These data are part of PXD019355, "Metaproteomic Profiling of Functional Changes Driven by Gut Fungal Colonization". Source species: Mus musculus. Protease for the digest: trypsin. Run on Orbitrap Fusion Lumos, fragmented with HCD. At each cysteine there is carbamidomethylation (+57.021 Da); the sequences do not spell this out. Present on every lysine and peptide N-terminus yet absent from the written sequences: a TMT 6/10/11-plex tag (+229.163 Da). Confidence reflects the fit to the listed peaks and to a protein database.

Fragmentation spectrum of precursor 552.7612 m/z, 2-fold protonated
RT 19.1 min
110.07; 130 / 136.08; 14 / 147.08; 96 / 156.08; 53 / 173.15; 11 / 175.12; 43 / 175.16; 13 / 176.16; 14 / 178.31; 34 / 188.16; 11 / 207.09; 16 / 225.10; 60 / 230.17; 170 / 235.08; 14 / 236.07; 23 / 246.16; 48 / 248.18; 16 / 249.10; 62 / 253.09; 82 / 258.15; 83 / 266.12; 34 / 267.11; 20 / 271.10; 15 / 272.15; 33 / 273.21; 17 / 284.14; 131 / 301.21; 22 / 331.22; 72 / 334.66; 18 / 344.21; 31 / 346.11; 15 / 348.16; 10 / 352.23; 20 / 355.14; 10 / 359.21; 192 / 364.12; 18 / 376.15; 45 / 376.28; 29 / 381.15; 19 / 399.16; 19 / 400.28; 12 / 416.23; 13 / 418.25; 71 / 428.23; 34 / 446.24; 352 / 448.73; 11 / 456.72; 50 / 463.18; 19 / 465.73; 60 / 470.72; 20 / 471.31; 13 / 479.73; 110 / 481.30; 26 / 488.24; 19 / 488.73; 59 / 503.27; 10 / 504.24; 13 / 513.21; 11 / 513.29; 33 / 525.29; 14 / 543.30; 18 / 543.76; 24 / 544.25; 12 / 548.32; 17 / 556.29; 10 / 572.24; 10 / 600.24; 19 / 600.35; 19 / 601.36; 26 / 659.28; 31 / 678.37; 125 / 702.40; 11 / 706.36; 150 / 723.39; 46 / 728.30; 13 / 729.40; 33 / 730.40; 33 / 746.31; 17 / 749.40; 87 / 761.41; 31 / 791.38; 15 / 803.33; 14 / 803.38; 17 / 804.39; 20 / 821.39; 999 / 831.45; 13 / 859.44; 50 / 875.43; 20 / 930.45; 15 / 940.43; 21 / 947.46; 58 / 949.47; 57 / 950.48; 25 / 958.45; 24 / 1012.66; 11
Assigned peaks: 147.08 = y1 +Q, 284.14 = y2 +H, 399.16 = y3 +D, 659.28 = y5 +PY, 746.31 = y6 +S, 359.21 = b1 +E, 446.24 = b2 +S, 543.30 = b3 +P, 706.36 = b4 +Y, 821.39 = b5 +D, 958.45 = b6 +H, 479.73 = b6 2+, 266.12 = y2-H2O, 267.11 = y2-NH3, 381.15 = y3-H2O, 728.30 = y6-H2O, 428.23 = b2-H2O, 525.29 = b3-H2O, 803.38 = b5-H2O, 940.43 = b6-H2O, 470.72 = b6-H2O 2+, 331.22 = a1, 418.25 = a2, 678.37 = a4, 930.45 = a6, 543.76 = precursor-H2O 2+, 544.25 = precursor-NH3 2+, 225.10 = internal-DH-CO, 253.09 = internal-DH, 348.16 = internal-SPY, 376.15 = internal-PYD, 463.18 = internal-SPYD, 513.21 = internal-PYDH, 110.07 = H immonium, 136.08 = Y immonium, 230.17 = tag ion
Candidate peptides:
1. ESPYDHQ (confidence 98%)
Modifications: only the fixed ones
Formula: C45[13C]4H70N11[15N]O17
Bonds covered: 6 of 6
Organism: Mus musculus
Precursor neutral mass: 1103.508 Da